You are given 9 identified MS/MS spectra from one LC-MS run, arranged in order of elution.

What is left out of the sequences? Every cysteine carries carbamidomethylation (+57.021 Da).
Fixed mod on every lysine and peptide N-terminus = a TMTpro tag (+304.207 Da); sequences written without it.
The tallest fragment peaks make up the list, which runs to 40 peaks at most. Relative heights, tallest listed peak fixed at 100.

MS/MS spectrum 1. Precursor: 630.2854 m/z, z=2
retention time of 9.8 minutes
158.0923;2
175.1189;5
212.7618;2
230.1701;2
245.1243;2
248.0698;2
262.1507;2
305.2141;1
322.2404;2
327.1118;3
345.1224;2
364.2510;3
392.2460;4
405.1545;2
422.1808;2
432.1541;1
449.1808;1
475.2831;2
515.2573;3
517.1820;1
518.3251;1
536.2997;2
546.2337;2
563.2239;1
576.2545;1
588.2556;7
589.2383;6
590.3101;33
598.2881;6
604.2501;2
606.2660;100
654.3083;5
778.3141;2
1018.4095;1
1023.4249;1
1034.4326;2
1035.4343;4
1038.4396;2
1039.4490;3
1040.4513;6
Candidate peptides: {"SM(ox)DPSCSR": 0.95}
Formula: C42[13C]7H83N13[15N]2O19S2 | Bonds covered: 5 of 7
Annotated peaks:
ion	m/z
y1-NH3	158.0923
y1	175.1189
y2-NH3	245.1243
int(SC)	248.0698
y2	262.1507
tag ion	305.2141
int(PSC-H2O)	327.1118
int(PSC)	345.1224
a1	364.2510
b1	392.2460
y3-NH3	405.1545
y3	422.1808
int(PSCS)	432.1541
b2-CH4SO	475.2831
y5-H2O	588.2556
y5-NH3	589.2383
b3-CH4SO	590.3101
p-CH4SO^2+	598.2881
y5	606.2660
b3	654.3083

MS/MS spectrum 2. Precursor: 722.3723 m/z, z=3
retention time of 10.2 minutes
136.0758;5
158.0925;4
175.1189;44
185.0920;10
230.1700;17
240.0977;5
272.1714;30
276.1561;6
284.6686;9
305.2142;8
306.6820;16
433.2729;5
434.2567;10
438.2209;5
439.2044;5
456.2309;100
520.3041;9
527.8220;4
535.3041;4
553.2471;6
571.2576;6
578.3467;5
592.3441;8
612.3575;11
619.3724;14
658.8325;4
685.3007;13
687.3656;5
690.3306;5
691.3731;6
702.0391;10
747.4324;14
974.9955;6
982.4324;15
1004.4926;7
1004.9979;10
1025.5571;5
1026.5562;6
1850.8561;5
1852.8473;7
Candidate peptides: {"ETSKEPAEGGDGSHR": 0.99}
Formula: C77[13C]14H147N23[15N]4O33 | Bonds covered: 8 of 14
Annotated peaks:
ion	m/z
y1-NH3	158.0925
y1	175.1189
tag ion	305.2142
b1	434.2567
y4-H2O	438.2209
y4-NH3	439.2044
y4	456.2309
b4^2+	527.8220
b2	535.3041
y5-H2O	553.2471
y5	571.2576
b5^2+	592.3441
y7	685.3007
y10	982.4324

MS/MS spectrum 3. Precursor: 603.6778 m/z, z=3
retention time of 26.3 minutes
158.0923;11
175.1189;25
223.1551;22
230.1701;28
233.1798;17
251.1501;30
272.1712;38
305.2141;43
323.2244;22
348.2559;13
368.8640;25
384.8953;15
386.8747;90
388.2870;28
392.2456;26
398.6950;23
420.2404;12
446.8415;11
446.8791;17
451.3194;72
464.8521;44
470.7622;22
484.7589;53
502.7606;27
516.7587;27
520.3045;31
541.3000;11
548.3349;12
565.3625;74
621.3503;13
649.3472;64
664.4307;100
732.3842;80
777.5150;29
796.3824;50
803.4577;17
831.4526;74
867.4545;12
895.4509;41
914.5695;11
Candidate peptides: {"SQEM(ox)VHLVNK": 0.99}
Formula: C66[13C]14H135N17[15N]4O23S | Bonds covered: 9 of 9
Annotated peaks:
ion	m/z
int(HL-CO)	223.1551
int(HL)	251.1501
tag ion	305.2141
b1	392.2456
y1	451.3194
b6^2+	516.7587
b2	520.3045
y2-NH3	548.3349
y2	565.3625
a3	621.3503
b3	649.3472
y3	664.4307
b4-CH4SO	732.3842
y4	777.5150
b4	796.3824
b5-CH4SO	831.4526
a5	867.4545
b5	895.4509
y5	914.5695

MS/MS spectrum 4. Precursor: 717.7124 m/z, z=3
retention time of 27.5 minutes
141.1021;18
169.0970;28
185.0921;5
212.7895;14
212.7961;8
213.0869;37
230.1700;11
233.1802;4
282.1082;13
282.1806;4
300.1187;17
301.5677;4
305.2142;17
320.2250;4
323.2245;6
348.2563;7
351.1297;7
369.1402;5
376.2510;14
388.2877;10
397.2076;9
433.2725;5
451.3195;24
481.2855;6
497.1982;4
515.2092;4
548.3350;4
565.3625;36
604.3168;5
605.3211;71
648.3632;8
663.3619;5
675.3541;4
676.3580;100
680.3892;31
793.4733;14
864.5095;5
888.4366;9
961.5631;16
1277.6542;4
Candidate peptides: {"AGGDAPDSSQPALDNK": 0.99}
Formula: C78[13C]14H149N21[15N]4O33 | Bonds covered: 11 of 15
Annotated peaks:
ion	m/z
int(AP-CO)	141.1021
int(AP)	169.0970
int(PD-CO)	185.0921
int(PD)	213.0869
int(PDS-H2O)	282.1082
int(PAL)	282.1806
int(PDS)	300.1187
tag ion	305.2142
a1	348.2563
b1	376.2510
int(PALD)	397.2076
b2	433.2725
y1	451.3195
y6^2+	481.2855
int(PDSSQ)	515.2092
y2-NH3	548.3350
y2	565.3625
b4	605.3211
a5	648.3632
y3-NH3	663.3619
b5	676.3580
y3	680.3892
y4	793.4733
y5	864.5095
b7	888.4366
y6	961.5631

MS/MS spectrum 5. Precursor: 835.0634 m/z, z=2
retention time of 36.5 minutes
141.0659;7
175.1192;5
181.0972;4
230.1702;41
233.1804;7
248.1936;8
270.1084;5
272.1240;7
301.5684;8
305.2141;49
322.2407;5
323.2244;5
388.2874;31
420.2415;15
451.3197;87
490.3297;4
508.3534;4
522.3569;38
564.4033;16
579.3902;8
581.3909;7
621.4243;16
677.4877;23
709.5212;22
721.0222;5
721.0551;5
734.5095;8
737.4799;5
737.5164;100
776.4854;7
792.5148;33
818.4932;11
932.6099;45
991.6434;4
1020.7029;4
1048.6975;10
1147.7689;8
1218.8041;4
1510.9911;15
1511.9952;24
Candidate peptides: {"KPTLVAK": 0.95}
Formula: C59[13C]21H140N12[15N]6O18 | Bonds covered: 5 of 6
Annotated peaks:
ion	m/z
tag ion	305.2141
y1	451.3197
y2	522.3569
y3	621.4243
a1	709.5212
y4	734.5095
b1	737.5164
y6	932.6099
a4	1020.7029
b4	1048.6975
b5	1147.7689
b6	1218.8041

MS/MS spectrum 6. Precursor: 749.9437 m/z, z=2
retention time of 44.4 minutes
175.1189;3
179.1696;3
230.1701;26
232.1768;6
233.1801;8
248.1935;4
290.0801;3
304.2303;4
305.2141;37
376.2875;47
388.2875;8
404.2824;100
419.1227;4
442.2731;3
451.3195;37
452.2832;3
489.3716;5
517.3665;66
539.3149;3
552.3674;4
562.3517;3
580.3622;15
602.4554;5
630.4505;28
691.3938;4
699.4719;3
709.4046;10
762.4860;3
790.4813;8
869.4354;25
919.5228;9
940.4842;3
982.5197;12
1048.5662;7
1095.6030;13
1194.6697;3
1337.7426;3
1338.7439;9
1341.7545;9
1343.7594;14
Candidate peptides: {"VLICEEK": 0.99}
Formula: C54[13C]14H117N11[15N]4O19S | Bonds covered: 6 of 6
Annotated peaks:
ion	m/z
int(CE)	290.0801
tag ion	305.2141
a1	376.2875
b1	404.2824
int(CEE)	419.1227
y1	451.3195
a2	489.3716
b2	517.3665
y2-H2O	562.3517
y2	580.3622
a3	602.4554
b3	630.4505
y3-H2O	691.3938
y3	709.4046
a4	762.4860
b4	790.4813
y4	869.4354
b5	919.5228
y5	982.5197
b6	1048.5662
y6	1095.6030

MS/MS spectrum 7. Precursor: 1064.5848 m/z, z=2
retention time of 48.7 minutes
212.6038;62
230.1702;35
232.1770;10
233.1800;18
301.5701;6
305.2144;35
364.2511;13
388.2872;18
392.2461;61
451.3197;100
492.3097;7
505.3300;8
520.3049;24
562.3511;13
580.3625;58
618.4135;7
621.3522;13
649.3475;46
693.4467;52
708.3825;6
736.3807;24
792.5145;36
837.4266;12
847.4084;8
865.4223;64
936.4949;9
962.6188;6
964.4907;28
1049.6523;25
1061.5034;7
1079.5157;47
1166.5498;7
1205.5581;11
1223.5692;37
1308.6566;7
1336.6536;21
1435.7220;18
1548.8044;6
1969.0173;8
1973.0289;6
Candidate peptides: {"SQESEVDSGIVIEK": 0.99}
Formula: C79[13C]14H156N18[15N]4O33 | Bonds covered: 13 of 13
Annotated peaks:
ion	m/z
tag ion	305.2144
a1	364.2511
b1	392.2461
y1	451.3197
a2	492.3097
b2	520.3049
y2-H2O	562.3511
y2	580.3625
a3	621.3522
b3	649.3475
y3	693.4467
a4	708.3825
b4	736.3807
y4	792.5145
a5	837.4266
b5-H2O	847.4084
b5	865.4223
a6	936.4949
y6	962.6188
b6	964.4907
y7	1049.6523
b7-H2O	1061.5034
b7	1079.5157
b8	1166.5498
b9-H2O	1205.5581
b9	1223.5692
a10	1308.6566
b10	1336.6536
b11	1435.7220
b12	1548.8044

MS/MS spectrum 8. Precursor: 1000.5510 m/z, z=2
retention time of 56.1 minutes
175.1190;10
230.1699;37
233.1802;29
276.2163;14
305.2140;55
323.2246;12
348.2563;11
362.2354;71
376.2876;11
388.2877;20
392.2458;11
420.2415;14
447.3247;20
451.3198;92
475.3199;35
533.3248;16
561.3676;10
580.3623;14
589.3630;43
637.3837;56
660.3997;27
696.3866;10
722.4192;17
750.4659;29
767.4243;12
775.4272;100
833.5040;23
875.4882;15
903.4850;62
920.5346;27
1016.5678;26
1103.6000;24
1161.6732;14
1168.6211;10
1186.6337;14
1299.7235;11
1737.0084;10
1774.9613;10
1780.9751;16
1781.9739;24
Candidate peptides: {"GLNADQLSM(ox)LGEK": 0.99}
Formula: C73[13C]14H148N18[15N]4O28S | Bonds covered: 12 of 12
Annotated peaks:
ion	m/z
tag ion	305.2140
b1	362.2354
a2	447.3247
y1	451.3198
b2	475.3199
a3	561.3676
y2	580.3623
b3	589.3630
y3	637.3837
b4	660.3997
y4	750.4659
b5	775.4272
y5-CH4SO	833.5040
a6	875.4882
b6	903.4850
y6-CH4SO	920.5346
b7	1016.5678
b8	1103.6000
y8-CH4SO	1161.6732
b9-CH4SO	1186.6337
b10-CH4SO	1299.7235

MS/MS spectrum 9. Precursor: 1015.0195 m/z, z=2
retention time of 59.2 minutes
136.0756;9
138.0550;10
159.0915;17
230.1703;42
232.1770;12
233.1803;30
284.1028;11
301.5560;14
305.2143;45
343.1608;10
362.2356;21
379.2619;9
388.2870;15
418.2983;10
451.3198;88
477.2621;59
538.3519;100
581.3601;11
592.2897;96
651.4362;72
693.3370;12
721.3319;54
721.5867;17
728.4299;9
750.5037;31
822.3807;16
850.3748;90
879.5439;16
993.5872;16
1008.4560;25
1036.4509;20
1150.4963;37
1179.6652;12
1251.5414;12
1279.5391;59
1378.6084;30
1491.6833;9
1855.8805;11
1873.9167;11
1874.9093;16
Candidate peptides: {"GDDEEWNEVLSK": 0.99}
Formula: C76[13C]14H139N17[15N]4O31 | Bonds covered: 11 of 11
Annotated peaks:
ion	m/z
Imm-W	159.0915
tag ion	305.2143
int(NEV)	343.1608
b1	362.2356
y1	451.3198
b2	477.2621
y2	538.3519
b3	592.2897
y3	651.4362
a4	693.3370
b4	721.3319
y4	750.5037
a5	822.3807
b5	850.3748
y5	879.5439
y6	993.5872
a6	1008.4560
b6	1036.4509
b7	1150.4963
y7	1179.6652
a8	1251.5414
b8	1279.5391
b9	1378.6084
b10	1491.6833

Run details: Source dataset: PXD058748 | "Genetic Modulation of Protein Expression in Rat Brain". Taxonomy: Rattus norvegicus. The sample: material: whole brain. The protease used was trypsin. The peptide ions were fragmented by HCD; the mass spectrometer was Orbitrap Fusion.